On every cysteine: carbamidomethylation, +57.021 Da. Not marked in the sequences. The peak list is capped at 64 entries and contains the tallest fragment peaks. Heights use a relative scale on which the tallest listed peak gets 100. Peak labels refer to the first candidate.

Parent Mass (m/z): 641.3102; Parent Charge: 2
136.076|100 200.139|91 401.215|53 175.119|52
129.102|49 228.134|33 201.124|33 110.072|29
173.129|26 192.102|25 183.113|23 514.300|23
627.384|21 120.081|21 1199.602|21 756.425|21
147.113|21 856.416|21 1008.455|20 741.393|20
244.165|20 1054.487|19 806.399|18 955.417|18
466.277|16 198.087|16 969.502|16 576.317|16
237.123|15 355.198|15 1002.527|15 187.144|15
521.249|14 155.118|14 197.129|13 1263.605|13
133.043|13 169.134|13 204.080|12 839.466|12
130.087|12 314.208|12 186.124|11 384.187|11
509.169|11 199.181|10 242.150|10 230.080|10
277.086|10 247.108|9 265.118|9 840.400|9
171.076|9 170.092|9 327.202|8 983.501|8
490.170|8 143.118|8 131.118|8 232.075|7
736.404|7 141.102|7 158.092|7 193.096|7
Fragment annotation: y1 +R = 175.119, y3 +PE = 401.215, y4 +L = 514.300, y5 +L = 627.384, y6 +E = 756.425, y1-NH3 = 158.092, y3-NH3 = 384.187, y7-CH4SO = 839.466, y8-CH4SO = 1002.527, b2-H2O = 198.087, b4-NH3 = 509.169, imm Y = 136.076
Candidate sequences:
1. QSYM[Oxidation]ELLPER: near certain
Elemental formula: C55H88N14O19S | Explained intensity: 28% | Bonds covered: 5 of 9 | Measured neutral mass: 1280.606 Da

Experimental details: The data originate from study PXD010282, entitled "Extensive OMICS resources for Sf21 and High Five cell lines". The study covers Spodoptera frugiperda and Trichoplusia ni. Conditions of this sample: strain: Sf21; material: cells; extract: tryptic peptides, high pH reversed-phase prefractionated; method: MaxQuant Andromeda peak list, HCD FTMS. Protein cleavage by trypsin. Charge deconvolution was applied to those fragments whose charge was readable.